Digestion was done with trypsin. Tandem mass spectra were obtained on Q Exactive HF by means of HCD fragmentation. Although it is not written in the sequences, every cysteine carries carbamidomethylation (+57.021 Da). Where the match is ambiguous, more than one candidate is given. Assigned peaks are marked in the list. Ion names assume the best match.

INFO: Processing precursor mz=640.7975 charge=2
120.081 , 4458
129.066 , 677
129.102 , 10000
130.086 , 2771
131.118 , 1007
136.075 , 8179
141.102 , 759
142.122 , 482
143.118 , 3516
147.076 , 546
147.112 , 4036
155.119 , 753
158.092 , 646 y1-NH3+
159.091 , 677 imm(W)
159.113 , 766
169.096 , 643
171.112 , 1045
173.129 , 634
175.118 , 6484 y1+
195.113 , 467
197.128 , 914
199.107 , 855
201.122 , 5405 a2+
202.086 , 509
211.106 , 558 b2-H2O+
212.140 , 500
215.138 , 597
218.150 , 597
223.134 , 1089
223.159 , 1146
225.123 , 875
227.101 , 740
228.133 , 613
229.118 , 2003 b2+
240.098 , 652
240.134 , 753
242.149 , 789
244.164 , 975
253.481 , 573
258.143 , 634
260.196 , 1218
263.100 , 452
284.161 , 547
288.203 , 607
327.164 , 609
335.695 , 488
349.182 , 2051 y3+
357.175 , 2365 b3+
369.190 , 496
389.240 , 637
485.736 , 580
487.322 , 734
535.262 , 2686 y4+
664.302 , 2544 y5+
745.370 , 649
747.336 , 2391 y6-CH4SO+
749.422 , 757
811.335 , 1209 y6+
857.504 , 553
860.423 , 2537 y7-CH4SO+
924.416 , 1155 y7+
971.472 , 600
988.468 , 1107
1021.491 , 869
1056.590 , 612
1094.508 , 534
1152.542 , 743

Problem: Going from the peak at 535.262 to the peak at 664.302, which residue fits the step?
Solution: The peaks are 129.040 apart, matching glutamate (E) with residue mass 129.043.

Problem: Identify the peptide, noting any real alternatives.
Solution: VEQLM[+15.9949]EWSSR, probability 0.99

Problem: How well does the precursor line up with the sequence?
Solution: The theoretical value, m/z 640.8006, yields a relative error of -4.9 ppm.